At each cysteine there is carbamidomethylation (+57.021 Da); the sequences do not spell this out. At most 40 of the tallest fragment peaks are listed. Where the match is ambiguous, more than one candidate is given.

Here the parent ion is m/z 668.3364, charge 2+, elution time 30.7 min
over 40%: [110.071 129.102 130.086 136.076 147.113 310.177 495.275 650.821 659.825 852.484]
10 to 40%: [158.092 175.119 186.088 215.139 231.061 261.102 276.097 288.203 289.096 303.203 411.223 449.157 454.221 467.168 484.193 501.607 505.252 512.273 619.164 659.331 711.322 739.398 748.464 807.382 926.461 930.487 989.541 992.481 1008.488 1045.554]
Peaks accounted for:
147.113 y1
310.177 y2
411.223 y3
512.273 y4
739.398 y6
852.484 y7
989.541 y8
495.275 y8^2
276.097 b2
484.193 b4
711.322 b6
129.102 y1-18
130.086 y1-17
807.382 b7-17
454.221 b8-18^2
1008.488 b9-18
659.331 prec-18^2
659.825 prec-17^2
215.139 int. LT
110.071 H immonium
136.076 Y immonium
Top hit: W(diox)GAHLNLTTYK
Match confidence: 0.90
Modified residues: dioxidation on W1; Elemental formula: C61H90N16O18; Theoretical neutral mass: 1334.6619 Da; Matched intensity: 66%; Bonds covered: 9 of 10; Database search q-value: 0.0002

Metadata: Sampled organism(s): Prevotella intermedia ATCC 25611 = DSM 20706. Experimental condition: strain: ATCC 25611; medium: brain-heart infusion and tryptic soy broth with hemin, vitamin K and cysteine; time: 24 h growth. Enzyme used for proteolysis: trypsin. Measured on Orbitrap Fusion Lumos.